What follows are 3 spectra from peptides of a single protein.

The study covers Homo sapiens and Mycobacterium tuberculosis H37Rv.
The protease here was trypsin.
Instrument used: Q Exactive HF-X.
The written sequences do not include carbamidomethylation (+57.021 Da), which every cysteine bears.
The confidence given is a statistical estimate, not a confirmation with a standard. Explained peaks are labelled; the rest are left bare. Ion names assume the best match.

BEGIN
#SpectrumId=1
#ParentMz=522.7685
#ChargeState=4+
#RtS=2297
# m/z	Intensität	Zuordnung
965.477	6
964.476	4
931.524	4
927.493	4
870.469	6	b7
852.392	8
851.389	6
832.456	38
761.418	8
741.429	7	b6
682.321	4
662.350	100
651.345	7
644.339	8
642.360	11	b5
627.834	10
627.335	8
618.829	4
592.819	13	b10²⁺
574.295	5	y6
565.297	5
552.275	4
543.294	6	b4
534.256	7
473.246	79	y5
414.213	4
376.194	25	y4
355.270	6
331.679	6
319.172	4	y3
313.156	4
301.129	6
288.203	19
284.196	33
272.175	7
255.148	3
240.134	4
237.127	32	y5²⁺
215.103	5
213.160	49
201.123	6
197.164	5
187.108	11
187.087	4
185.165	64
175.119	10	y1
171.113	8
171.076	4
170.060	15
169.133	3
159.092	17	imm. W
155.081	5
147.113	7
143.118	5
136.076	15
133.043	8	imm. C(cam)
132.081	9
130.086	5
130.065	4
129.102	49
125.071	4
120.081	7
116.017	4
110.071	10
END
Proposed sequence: KIWDVVEKADIGCTPGSGR
Chance of being right: 99%

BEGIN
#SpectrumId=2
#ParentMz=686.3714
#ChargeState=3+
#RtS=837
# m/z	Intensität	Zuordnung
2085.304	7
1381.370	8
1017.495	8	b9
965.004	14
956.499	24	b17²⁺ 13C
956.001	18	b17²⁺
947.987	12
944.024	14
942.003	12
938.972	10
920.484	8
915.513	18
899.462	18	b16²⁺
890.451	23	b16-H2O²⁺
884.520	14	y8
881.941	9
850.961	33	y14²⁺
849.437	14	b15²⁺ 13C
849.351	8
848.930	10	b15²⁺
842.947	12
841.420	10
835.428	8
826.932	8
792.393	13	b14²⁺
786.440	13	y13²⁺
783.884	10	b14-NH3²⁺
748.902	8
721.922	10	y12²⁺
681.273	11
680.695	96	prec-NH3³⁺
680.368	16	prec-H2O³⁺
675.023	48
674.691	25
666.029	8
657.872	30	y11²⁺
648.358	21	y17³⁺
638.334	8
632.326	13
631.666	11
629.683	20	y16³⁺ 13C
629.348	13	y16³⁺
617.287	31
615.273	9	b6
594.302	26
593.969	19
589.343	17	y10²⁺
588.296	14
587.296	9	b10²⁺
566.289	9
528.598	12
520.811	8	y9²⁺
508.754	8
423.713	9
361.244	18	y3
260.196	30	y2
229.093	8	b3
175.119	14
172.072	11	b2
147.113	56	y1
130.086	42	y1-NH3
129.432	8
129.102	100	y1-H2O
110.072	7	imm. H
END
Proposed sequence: NGGKEEKHHRPGQQITLK
Chance of being right: 99%

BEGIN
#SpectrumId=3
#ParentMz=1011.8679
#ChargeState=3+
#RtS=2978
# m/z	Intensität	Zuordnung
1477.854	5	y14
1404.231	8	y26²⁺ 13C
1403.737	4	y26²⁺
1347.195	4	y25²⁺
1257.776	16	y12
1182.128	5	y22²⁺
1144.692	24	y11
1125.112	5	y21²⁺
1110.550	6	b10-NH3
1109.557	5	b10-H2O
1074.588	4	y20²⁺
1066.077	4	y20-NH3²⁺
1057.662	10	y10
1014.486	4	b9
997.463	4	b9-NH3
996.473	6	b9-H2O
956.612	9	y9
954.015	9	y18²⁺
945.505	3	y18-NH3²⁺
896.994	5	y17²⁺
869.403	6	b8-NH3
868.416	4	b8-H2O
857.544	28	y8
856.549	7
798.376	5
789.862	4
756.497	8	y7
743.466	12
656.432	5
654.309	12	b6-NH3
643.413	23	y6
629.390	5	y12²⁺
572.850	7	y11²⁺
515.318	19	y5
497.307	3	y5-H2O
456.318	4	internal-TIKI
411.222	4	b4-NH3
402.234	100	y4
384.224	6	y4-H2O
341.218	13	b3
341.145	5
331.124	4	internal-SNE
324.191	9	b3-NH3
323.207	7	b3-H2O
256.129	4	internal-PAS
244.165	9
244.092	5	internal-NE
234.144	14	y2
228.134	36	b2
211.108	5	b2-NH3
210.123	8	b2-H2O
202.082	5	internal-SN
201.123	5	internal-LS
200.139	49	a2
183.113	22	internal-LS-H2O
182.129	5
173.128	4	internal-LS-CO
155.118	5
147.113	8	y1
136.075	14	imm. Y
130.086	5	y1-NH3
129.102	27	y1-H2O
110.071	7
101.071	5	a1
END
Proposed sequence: QVLSNENTQLNSNNGYLSTVTIKIPASK
Chance of being right: 99%

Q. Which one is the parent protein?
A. Complement C3 (C3, Q2UVX4, Bos taurus).